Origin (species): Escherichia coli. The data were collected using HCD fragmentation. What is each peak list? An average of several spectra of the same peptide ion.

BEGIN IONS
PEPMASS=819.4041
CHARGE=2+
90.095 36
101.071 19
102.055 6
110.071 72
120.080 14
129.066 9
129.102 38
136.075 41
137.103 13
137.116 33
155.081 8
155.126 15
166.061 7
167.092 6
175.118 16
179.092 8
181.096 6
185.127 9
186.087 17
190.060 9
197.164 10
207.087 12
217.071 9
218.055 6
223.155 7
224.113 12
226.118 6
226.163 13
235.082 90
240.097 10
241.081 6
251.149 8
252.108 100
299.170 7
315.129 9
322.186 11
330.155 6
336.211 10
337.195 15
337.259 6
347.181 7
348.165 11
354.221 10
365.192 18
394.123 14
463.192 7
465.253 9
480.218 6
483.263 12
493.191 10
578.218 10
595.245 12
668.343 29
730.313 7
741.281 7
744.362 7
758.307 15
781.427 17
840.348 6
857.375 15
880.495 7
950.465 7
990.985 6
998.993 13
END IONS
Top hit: NHLDDYVIGQEQAK[+8.0142]
Estimated probability: 99%
Modified residues: a heavy SILAC label on K14; Chemical formula: C64[13C]6H108N18[15N]2O25; Cleavages seen: 11 of 13; Source protein: ATP-dependent Clp protease ATP-binding subunit ClpX (clpX, P0A6H1); Taxon: Escherichia coli; Order taken from the database: N1-H2, G9-Q10
Annotated peaks: b2 at 252.11, b2-NH3 at 235.08, imm(H) at 110.07, imm(Y) at 136.08, y1-H2O at 137.12, y6 at 668.34, imm(Q) at 101.07, b3 at 365.19, int. GQ at 186.09, y7 at 781.43, y1 at 155.13, b7 at 857.38, b6 at 758.31, a3 at 337.20, int. DDY at 394.12, y2 at 226.16, y4 at 483.26, b5 at 595.25, a2 at 224.11, b3-NH3 at 348.17, y3-H2O at 336.21, int. DDYV at 493.19, b5-NH3 at 578.22, y3 at 354.22, int. GQE at 315.13, y4-H2O at 465.25, int. HL at 251.15, b3-H2O at 347.18, a6 at 730.31, b6-NH3 at 741.28, int. IGQ at 299.17, y8 at 880.50, int. HL-CO at 223.16, b4-NH3 at 463.19, imm(E) at 102.06, b4 at 480.22, b7-NH3 at 840.35